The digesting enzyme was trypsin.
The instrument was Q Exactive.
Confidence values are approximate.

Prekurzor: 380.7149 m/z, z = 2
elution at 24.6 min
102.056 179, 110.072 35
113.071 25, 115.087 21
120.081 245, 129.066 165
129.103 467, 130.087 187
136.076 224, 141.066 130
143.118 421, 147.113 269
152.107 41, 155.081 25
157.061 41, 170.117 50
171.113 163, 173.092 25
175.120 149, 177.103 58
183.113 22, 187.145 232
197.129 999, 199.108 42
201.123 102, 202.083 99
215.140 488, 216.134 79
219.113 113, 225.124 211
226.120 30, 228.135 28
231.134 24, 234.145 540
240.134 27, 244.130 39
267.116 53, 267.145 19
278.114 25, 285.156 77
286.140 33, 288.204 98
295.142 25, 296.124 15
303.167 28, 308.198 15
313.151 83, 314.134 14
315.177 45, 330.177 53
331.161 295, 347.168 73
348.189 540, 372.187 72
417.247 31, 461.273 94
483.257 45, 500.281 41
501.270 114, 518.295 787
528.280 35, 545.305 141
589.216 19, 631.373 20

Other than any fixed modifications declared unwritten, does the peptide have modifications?
No, none to report.

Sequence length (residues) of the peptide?
It contains 7 residues.

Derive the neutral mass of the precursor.
759.415 Da; that is (m/z − 1.00728) times 2.

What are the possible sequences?
ELGLNSK
Match confidence: strong, 95%

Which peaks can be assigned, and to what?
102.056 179 a1, 110.072 35 ?
113.071 25 ?, 115.087 21 ?
120.081 245 ?, 129.066 165 ?
129.103 467 y1-H2O, 130.087 187 y1-NH3
136.076 224 ?, 141.066 130 ?
143.118 421 internal LG-CO, 147.113 269 y1
152.107 41 ?, 155.081 25 ?
157.061 41 ?, 170.117 50 ?
171.113 163 internal LG, 173.092 25 ?
175.120 149 ?, 177.103 58 ?
183.113 22 ?, 187.145 232 ?
197.129 999 ?, 199.108 42 ?
201.123 102 ?, 202.083 99 internal NS
215.140 488 a2, 216.134 79 y2-H2O
219.113 113 ?, 225.124 211 b2-H2O
226.120 30 ?, 228.135 28 internal LN
231.134 24 ?, 234.145 540 y2
240.134 27 ?, 244.130 39 ?
267.116 53 ?, 267.145 19 ?
278.114 25 ?, 285.156 77 internal GLN
286.140 33 ?, 288.204 98 ?
295.142 25 ?, 296.124 15 ?
303.167 28 ?, 308.198 15 ?
313.151 83 ?, 314.134 14 ?
315.177 45 ?, 330.177 53 y3-H2O
331.161 295 y3-NH3, 347.168 73 ?
348.189 540 y3, 372.187 72 internal GLNS
417.247 31 ?, 461.273 94 y4
483.257 45 ?, 500.281 41 y5-H2O
501.270 114 y5-NH3, 518.295 787 y5
528.280 35 ?, 545.305 141 ?
589.216 19 ?, 631.373 20 y6

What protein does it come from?
Isoleucine--tRNA ligase (ileS, A0AAE6ITW3, Treponema phagedenis), residues 99 to 105; it is shared, with other genes numbering 4.